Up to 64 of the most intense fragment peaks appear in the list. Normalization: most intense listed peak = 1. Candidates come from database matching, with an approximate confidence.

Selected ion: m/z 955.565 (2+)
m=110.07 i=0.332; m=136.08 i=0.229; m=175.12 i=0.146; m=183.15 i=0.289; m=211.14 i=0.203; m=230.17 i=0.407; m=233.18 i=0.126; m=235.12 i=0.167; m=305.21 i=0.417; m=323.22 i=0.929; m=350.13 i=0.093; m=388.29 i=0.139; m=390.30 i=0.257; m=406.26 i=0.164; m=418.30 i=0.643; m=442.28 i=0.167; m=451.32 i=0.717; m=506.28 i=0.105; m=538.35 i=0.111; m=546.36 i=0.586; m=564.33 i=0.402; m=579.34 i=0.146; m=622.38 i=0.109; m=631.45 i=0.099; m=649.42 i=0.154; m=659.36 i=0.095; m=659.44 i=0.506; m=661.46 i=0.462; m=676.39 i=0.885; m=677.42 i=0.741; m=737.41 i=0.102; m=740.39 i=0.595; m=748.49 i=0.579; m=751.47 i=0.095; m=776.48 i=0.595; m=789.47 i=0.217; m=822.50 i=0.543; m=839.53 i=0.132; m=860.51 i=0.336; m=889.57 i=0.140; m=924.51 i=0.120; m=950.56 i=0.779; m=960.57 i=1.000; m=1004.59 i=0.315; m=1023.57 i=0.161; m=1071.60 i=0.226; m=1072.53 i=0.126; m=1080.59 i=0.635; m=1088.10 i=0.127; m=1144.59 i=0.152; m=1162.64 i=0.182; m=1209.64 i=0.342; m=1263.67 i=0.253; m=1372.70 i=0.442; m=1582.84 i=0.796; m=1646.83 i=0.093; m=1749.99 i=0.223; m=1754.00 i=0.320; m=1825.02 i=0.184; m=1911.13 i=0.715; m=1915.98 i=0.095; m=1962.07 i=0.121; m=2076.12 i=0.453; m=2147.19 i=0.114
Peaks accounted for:
- 451.32: y1
- 661.46: y3
- 748.49: y4
- 960.57: y6
- 418.30: b1
- 546.36: b2
- 659.44: b3
- 822.50: b4
- 950.56: b5
- 1162.64: b7
- 1071.60: y7-NH3
- 390.30: a1
- 631.45: a3
- 136.08: imm. Y
- 305.21: intact tag
Proposed sequence: [TMTpro]-LQLYQPDSPLK[TMTpro]
Confidence in the match: almost certain, 99%
Modifications: a TMTpro tag on the N-terminus and a TMTpro tag on K11; Molecular formula: C76[13C]14H146N16[15N]4O24; Bonds covered: 8 of 10; Measured neutral mass: 1909.115 Da

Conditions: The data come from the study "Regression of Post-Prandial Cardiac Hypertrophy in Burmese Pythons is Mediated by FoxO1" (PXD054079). The sample is from Python bivittatus. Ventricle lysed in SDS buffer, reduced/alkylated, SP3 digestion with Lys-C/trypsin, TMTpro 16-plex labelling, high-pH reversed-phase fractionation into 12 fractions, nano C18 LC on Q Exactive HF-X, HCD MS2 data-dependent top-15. Recorded for this sample: material: heart ventricle tissue; mixed: pooled feeding timepoints (TMT multiplex). Digestion of the proteins employed trypsin. Acquisition instrument: Q Exactive HF-X. Multiply charged fragments may be listed at their singly charged m/z, since the data were charge-deconvoluted.